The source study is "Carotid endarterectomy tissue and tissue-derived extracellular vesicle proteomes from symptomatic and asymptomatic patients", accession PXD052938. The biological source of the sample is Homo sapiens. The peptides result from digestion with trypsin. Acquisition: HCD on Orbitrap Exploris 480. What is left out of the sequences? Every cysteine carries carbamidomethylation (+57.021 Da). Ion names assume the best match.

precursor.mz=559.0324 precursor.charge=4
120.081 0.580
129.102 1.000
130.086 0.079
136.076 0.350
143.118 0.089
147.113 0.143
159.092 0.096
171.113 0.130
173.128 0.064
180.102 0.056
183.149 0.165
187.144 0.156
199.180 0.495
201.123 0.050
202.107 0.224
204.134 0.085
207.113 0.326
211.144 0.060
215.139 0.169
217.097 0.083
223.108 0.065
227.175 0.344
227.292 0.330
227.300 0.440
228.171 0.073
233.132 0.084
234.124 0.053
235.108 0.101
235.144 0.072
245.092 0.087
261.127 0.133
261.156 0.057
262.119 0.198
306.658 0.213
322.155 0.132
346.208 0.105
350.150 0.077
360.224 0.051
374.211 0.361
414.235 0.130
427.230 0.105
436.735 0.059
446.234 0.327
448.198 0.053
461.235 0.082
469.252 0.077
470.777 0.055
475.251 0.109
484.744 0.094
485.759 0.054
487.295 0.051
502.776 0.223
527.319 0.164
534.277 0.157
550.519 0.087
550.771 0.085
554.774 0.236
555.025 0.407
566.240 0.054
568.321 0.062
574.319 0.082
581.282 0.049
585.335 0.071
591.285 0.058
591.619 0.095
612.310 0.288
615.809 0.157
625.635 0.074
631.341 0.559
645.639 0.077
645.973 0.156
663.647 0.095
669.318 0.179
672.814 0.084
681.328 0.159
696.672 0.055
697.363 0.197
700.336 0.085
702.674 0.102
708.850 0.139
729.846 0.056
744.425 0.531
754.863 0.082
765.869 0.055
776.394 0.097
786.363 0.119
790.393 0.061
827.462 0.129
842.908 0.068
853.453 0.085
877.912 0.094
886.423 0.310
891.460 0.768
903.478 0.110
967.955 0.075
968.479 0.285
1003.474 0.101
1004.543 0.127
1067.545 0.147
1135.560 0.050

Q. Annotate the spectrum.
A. y1+ +K (147.113), y2+ +N (261.156), y3+ +V (360.224), y4+ +D (475.251), y5+ +H (612.310), y5++ (306.658), y7++ +FI (436.735), y13++ (786.363), y14++ +L (842.908), y15++ +S (886.423), y15+++ (591.285), y16++ +Y (967.955), y16+++ (645.639), y17++ +A (1003.474), y17+++ (669.318), b2+ +KV (228.171), b9++ (485.759), b12++ +EFD (681.328), b13++ +F (754.863), y1-H2O+ (129.102), y1-NH3+ (130.086), y15-NH3++ (877.912), b2-NH3+ (211.144), b12-NH3++ (672.814), precursor-NH3++++ (554.774), immonium F (120.081), immonium Y (136.076), precursor-NH3++++ 13C (555.025), y15+++ 13C (591.619), y16+++ 13C (645.973)

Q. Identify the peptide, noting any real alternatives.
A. KVAYSLNGHEFDFIHDVNK 0.99

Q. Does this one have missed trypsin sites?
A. 1 missed, following K1.

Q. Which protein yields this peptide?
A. Lactadherin (MFGE8, Q08431), residues 159 to 177.